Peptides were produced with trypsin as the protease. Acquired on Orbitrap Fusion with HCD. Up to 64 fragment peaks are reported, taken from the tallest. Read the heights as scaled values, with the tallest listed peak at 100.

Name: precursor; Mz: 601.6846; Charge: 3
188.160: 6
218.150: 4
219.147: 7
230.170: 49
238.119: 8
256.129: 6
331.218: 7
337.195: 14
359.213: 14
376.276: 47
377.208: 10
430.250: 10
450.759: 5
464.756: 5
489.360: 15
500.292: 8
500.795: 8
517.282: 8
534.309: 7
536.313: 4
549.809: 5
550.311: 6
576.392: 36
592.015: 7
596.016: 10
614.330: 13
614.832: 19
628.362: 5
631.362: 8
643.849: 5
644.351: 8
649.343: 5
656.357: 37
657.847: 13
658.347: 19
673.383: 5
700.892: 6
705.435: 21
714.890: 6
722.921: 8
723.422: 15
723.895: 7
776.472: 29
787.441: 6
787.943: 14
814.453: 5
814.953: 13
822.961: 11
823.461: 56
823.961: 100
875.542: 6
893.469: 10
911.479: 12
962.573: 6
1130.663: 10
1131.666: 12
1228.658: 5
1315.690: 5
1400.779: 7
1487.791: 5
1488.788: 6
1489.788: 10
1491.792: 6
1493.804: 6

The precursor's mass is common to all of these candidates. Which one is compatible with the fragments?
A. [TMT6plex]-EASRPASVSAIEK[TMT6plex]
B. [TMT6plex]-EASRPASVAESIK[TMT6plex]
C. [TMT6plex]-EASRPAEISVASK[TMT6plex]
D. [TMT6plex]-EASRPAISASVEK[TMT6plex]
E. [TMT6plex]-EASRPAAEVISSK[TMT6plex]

[TMT6plex]-EASRPASVAESIK[TMT6plex] (B). Series b and y, matched ions: 12 for A, 18 for B, 9 for C, 9 for D and 9 for E.

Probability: 0.99
Annotated peaks: 376.276 [y1] | 489.360 [y2] | 576.392 [y3] | 705.435 [y4] | 776.472 [y5] | 875.542 [y6] | 962.573 [y7] | 1130.663 [y9] | 722.921 [y12++] | 359.213 [b1] | 430.250 [b2] | 517.282 [b3] | 673.383 [b4] | 337.195 [b4++] | 464.756 [b7++] | 549.809 [b9++] | 614.330 [b10++] | 657.847 [b11++] | 656.357 [b4-NH3] | 377.208 [b5-NH3++] | 823.461 [b6-H2O] | 911.479 [b7-NH3] | 331.218 [a1] | 238.119 [internal PAS-H2O] | 256.129 [internal PAS] | 230.170 [whole tag] | 550.311 [b9++ iso1] | 614.832 [b10++ iso1] | 658.347 [b11++ iso1] | 1131.666 [y9 iso1]